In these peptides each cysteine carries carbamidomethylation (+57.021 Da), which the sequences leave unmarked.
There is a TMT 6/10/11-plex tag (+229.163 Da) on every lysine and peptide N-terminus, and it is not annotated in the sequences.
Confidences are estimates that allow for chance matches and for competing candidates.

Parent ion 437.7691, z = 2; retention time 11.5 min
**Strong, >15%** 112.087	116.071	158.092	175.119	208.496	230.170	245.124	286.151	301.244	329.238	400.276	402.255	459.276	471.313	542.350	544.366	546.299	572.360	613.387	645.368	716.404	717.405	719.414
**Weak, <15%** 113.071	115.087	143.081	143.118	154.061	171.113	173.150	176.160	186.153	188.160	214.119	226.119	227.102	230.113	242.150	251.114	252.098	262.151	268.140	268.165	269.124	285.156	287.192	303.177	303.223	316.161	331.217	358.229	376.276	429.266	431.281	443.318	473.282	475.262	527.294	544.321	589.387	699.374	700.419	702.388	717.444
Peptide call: VAAAASR
Match probability: 99%
Mods: only the fixed ones
Molecular formula: C34[13C]4H68N11[15N]O11
Monoisotopic mass: 873.5235 Da
Mass error: +0.2 ppm
Explained intensity: 46%
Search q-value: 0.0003
Protein match: Atlastin-3 (ATL3, Q6DD88)
Position in protein: 7-13
Taxon: Homo sapiens
Neutral mass: 873.524 Da
Stretches of unproven order: none
Fragment ions:
175.119	y1
230.170	cleaved tag
471.313	b3
542.350	b4
158.092	y1-NH3
400.276	b2
546.299	y6
329.238	b1
245.124	y2-NH3
112.087	immonium R-NH3
613.387	b5
301.244	a1
214.119	internal AAA
316.161	y3-NH3
285.156	internal AAAA
700.419	b6
475.262	y5
230.113	internal AAS
262.151	y2
443.318	a3

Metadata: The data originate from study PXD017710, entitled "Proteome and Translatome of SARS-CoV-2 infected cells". In terms of species, the sample is from Homo sapiens. Sample details: run type: fraction series; material: cells; fraction: 4. Enzyme: trypsin. The instrument in this experiment was Q Exactive HF; ions were fragmented by HCD.